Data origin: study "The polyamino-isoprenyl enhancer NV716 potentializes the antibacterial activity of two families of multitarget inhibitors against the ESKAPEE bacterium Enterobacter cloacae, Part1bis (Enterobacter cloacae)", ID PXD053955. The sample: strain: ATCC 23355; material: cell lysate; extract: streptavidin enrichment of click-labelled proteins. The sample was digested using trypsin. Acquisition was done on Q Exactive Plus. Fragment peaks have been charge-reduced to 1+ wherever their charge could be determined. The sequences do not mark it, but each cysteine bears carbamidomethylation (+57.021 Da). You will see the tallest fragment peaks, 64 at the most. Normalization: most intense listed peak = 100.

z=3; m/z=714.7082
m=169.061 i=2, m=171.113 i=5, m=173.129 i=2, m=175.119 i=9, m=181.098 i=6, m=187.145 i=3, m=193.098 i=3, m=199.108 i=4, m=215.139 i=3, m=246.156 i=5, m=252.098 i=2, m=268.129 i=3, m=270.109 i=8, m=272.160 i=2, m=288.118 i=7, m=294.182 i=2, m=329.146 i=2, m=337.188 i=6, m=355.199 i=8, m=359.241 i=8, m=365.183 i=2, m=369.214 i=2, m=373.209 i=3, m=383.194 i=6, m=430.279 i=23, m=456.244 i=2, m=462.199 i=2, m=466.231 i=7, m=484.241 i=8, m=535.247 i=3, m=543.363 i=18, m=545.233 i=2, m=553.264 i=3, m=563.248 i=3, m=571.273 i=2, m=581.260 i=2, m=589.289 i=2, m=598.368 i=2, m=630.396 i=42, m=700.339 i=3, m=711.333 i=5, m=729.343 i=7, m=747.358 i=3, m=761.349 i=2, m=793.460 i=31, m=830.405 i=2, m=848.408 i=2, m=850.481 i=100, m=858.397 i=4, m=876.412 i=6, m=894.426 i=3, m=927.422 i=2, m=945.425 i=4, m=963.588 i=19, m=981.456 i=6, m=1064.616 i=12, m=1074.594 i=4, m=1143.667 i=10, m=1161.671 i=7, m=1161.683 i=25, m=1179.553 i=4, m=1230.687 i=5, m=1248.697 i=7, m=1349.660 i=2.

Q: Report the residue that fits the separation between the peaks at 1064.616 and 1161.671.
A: Observed difference: 97.055. Matching residue: proline (P). Residue mass: 97.053.

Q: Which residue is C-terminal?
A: That is arginine (R).

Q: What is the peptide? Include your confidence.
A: {"EGTITSGTFSPTLGYSIALAR": 0.99}

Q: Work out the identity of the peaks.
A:
850.481	y8
630.396	y6
793.460	y7
430.279	y4
543.363	y5
1064.616	y10
1143.667	y11-H2O
175.119	y1
270.109	b3-H2O
359.241	y3
484.241	b5-H2O
729.343	b8-H2O
1248.697	y12
288.118	b3
1161.671	y11
181.098	internal PT-H2O
876.412	b9-H2O
981.456	b10
383.194	b4-H2O
171.113	internal LG
246.156	y2
1230.687	y12-H2O
199.108	internal PT
1179.553	b12
373.209	internal GTIT
894.426	b9
187.145	internal TI-CO
215.139	internal TI
747.358	b8
1349.660	b14
571.273	b6-H2O
589.289	b6
369.214	internal PTLG
169.061	b2-H2O
272.160	internal GTI

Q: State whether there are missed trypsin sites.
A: None.

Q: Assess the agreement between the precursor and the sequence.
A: The calculated m/z is 714.7074, so the error is +1.1 ppm.

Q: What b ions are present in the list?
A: b3, b6, b8, b9, b10, b12 and b14.